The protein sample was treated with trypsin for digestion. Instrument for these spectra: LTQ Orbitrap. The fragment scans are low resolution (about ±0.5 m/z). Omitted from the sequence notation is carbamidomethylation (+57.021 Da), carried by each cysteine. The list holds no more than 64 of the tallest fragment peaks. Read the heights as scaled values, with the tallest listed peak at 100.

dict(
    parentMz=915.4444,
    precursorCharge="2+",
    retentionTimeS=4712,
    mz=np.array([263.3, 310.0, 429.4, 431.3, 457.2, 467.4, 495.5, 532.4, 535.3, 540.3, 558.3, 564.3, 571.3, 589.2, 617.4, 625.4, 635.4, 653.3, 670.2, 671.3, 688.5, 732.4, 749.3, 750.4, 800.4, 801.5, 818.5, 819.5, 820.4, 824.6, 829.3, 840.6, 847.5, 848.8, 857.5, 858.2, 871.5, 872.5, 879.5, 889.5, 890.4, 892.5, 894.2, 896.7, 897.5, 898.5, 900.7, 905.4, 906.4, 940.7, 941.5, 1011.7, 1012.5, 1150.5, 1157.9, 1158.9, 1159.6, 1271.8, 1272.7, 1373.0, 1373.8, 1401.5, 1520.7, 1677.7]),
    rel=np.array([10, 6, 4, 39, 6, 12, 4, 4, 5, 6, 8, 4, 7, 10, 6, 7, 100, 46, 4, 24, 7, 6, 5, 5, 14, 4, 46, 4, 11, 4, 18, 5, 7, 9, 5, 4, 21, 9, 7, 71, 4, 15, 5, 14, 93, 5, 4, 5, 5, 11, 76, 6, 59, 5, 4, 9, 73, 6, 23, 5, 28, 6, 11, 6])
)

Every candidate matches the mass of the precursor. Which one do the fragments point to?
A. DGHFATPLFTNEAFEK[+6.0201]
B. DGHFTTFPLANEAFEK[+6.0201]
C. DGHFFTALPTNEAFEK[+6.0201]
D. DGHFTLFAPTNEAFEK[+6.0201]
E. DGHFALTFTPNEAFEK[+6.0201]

D - DGHFTLFAPTNEAFEK[+6.0201].

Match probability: 99%
Fragment annotation: 429.4 y3 | 941.5 y8 | 1012.5 y9 | 1159.6 y10 | 1272.7 y11 | 1373.8 y12 | 1520.7 y13 | 829.3 y14^2 | 858.2 y15^2 | 457.2 b4 | 558.3 b5 | 671.3 b6 | 818.5 b7 | 889.5 b8 | 1677.7 b15 | 571.3 y10-H2O^2 | 820.4 y14-H2O^2 | 540.3 b5-H2O | 653.3 b6-H2O | 800.4 b7-H2O | 871.5 b8-H2O | 801.5 b7-H2O M+1 | 819.5 b7 M+1 | 872.5 b8-H2O M+1 | 890.4 b8 M+1